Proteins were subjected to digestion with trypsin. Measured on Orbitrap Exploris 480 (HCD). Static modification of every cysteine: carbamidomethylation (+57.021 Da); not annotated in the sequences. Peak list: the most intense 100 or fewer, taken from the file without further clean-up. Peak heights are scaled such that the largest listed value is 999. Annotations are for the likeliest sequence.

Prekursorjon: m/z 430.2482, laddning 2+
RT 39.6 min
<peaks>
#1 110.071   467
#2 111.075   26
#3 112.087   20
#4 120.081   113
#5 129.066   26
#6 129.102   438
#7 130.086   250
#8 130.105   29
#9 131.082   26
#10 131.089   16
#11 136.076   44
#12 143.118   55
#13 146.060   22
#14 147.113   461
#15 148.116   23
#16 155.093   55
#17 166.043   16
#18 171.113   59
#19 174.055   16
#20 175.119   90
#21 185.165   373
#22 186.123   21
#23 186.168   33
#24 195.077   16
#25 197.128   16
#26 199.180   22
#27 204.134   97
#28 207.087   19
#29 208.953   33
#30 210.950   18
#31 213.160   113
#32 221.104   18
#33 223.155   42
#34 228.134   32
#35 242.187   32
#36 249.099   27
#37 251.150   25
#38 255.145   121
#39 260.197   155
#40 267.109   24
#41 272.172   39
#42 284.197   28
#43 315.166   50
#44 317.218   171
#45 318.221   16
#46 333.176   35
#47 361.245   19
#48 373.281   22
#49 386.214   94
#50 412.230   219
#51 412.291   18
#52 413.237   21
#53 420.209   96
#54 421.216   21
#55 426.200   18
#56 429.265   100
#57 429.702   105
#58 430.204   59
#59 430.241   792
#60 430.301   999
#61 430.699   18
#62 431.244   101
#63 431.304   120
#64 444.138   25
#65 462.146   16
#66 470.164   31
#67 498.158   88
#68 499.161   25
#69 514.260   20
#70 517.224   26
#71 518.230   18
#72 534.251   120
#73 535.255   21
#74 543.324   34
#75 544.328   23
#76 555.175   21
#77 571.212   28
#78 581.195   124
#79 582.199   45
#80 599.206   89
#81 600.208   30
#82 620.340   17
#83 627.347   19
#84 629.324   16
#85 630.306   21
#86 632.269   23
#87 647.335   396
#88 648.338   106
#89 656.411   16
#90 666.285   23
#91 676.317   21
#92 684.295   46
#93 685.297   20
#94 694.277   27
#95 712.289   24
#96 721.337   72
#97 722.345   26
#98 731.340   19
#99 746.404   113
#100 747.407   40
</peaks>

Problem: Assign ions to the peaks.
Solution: [(147.113, "y1"), (204.134, "y2"), (333.176, "y3"), (420.209, "y4"), (534.251, "y5"), (647.335, "y6"), (746.404, "y7"), (213.160, "b2"), (129.102, "y1-18"), (130.086, "y1-17"), (186.123, "y2-18"), (315.166, "y3-18"), (517.224, "y5-17"), (629.324, "y6-18"), (630.306, "y6-17"), (185.165, "a2"), (130.105, "y1-18 iso1"), (131.089, "y1-17 iso1"), (148.116, "y1 iso1"), (186.168, "a2 iso1"), (421.216, "y4 iso1"), (518.230, "y5-17 iso1"), (535.255, "y5 iso1"), (648.338, "y6 iso1"), (747.407, "y7 iso1")]

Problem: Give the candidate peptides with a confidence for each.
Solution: {"IVLNSEGK": "99%"}

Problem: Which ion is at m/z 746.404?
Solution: Ion y7 is the peak at m/z 746.404: the last 7 residues (VLNSEGK), charge 1+.

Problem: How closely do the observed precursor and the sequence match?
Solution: A theoretical m/z of 430.2478 puts the error at +0.9 ppm.